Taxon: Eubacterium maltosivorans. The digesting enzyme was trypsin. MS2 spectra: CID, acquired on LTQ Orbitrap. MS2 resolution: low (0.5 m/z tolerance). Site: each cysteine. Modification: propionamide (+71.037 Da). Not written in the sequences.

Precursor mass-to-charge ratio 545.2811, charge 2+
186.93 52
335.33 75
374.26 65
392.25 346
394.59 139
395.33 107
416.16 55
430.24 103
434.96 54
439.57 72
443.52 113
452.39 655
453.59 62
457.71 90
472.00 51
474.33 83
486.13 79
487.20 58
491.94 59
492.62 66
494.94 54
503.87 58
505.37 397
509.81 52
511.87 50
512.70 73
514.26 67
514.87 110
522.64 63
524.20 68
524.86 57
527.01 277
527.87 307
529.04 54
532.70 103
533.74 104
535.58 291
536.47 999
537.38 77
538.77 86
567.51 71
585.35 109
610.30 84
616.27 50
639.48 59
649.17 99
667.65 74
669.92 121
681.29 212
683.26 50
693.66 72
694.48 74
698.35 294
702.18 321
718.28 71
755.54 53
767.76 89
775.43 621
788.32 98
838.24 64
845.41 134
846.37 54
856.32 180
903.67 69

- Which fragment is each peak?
  335.33 y3 | 392.25 y4 | 505.37 y5 | 775.43 y8 | 452.39 y9^2+ | 486.13 b5 | 585.35 b6 | 698.35 b7 | 856.32 b9 | 374.26 y4-H2O | 681.29 b7-NH3 | 536.47 parent-H2O^2+

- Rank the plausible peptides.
  DAQGNVIGTSK, 0.99

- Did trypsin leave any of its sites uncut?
  Missed sites: 0.

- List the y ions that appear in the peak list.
  y3, y4, y5, y8 and y9.

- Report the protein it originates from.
  Flotillin family protein (CPZ25_002940, A0A4P9C4R4), residues 43 to 53.

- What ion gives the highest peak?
  The peak at m/z 536.47 belongs to parent-H2O^2+, i.e. the whole peptide after loss of water.